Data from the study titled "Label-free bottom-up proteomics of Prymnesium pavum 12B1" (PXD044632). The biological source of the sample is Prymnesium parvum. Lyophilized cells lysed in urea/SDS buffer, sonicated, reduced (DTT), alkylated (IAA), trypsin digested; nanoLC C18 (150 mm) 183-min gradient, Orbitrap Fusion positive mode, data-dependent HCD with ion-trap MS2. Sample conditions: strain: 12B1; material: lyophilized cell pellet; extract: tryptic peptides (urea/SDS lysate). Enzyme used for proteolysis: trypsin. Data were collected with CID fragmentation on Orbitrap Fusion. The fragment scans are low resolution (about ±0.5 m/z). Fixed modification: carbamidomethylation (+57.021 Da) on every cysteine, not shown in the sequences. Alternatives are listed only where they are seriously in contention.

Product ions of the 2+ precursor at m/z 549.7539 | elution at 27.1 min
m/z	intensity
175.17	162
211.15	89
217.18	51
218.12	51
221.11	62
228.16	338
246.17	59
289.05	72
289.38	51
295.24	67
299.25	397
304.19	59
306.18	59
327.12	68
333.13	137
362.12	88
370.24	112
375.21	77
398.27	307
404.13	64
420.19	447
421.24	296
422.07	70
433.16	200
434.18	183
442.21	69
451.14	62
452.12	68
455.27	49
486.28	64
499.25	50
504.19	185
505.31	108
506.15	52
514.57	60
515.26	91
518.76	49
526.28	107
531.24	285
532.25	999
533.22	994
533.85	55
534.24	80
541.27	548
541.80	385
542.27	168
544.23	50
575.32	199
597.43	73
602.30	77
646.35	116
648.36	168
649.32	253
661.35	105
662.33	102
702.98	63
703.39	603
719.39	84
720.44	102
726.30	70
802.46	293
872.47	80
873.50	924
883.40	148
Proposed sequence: ESYAVESSAR
Match probability: 99%
Other possibilities: -
Mods: none
Formula: C45H71N13O19
Calculated mass: 1097.4989 Da
Taxon: Prymnesium parvum
Measured neutral mass: 1097.493 Da
Order not fixed by the main ion series: E1-S2, V5-E6
Matched peaks: 175.17 = y1, 217.18 = b2, 228.16 = y2-H2O, 246.17 = y2, 333.13 = y3, 362.12 = b3-H2O, 420.19 = y4, 433.16 = b4-H2O, 451.14 = b4, 531.24 = y5-H2O, 532.25 = b5-H2O or y5-NH3, 648.36 = y6, 661.35 = b6-H2O, 719.39 = y7